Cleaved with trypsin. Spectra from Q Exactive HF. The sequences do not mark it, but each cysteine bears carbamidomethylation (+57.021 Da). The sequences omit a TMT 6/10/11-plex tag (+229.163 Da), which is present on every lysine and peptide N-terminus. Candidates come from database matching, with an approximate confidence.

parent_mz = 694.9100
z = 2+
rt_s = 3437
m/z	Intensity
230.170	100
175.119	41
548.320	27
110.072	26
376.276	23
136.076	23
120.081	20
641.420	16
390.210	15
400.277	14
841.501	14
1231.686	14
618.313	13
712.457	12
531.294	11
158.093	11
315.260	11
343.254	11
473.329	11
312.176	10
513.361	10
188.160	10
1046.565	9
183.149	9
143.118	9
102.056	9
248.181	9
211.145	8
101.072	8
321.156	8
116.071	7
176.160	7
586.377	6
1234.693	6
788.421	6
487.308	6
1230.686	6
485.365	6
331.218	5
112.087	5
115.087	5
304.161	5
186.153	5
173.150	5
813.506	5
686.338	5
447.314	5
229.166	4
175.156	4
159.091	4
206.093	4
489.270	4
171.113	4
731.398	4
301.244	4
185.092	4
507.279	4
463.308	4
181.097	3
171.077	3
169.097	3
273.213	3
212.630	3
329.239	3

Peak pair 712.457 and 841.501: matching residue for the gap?
The peaks are 129.044 apart, matching glutamate (E) with residue mass 129.043.

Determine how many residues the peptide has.
10 amino acid residues.

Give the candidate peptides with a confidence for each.
LGIQAEPLYR, very high

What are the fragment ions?
m/z 175.119: y1+
m/z 548.320: y4+
m/z 1046.565: y9+
m/z 343.254: b1+
m/z 400.277: b2+
m/z 513.361: b3+
m/z 641.420: b4+
m/z 712.457: b5+
m/z 841.501: b6+
m/z 158.093: y1-NH3+
m/z 321.156: y2-NH3+
m/z 531.294: y4-NH3+
m/z 315.260: a1+
m/z 485.365: a3+
m/z 813.506: a6+
m/z 101.072: Imm-Q
m/z 102.056: Imm-E
m/z 112.087: Imm-R-NH3
m/z 136.076: Imm-Y
m/z 230.170: cleaved tag

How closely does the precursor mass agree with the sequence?
The expected m/z is 694.9086, making the error +2.0 ppm.